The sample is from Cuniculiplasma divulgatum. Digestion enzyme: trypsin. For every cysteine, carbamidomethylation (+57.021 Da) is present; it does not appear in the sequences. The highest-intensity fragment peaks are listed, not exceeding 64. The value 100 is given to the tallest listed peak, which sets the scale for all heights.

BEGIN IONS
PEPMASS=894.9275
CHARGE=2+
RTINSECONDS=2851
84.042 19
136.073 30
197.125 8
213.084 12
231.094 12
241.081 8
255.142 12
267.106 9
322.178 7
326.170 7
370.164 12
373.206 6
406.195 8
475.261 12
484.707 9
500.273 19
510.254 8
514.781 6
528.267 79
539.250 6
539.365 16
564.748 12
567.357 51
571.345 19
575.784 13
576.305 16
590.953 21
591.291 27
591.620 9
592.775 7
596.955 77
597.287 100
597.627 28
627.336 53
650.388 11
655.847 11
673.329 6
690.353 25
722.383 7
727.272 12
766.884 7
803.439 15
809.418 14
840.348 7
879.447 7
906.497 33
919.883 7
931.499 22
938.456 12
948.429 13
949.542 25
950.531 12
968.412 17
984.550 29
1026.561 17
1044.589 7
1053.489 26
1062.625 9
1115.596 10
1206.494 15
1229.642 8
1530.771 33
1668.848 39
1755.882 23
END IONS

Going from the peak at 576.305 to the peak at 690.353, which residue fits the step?
Gap of 114.048 observed, consistent with residue mass 114.043 for asparagine (N).

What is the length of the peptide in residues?
Number of residues: 15.

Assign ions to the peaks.
136.073: immonium Y; 231.094: a2; 241.081: b2-H2O; 475.261: y4; 484.707: b8-H2O(2+); 576.305: y5; 655.847: y11(2+); 673.329: y6-NH3; 690.353: y6; 727.272: b6-H2O; 803.439: y7; 840.348: b7-H2O; 931.499: y8; 968.412: b8-H2O; 1026.561: y9-H2O; 1044.589: y9; 1530.771: y13

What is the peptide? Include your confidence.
{"EEGYEHIQLNTNSVR": 0.99}

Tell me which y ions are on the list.
y4, y5, y6, y7, y8, y9, y11 and y13.

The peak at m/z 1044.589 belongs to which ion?
m/z 1044.589 = y9; the last 9 residues (IQLNTNSVR), charge 1+.

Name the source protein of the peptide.
Molybdenum cofactor biosynthesis protein A (CPM_1325, A0A1N5VD32), residues 220 to 234.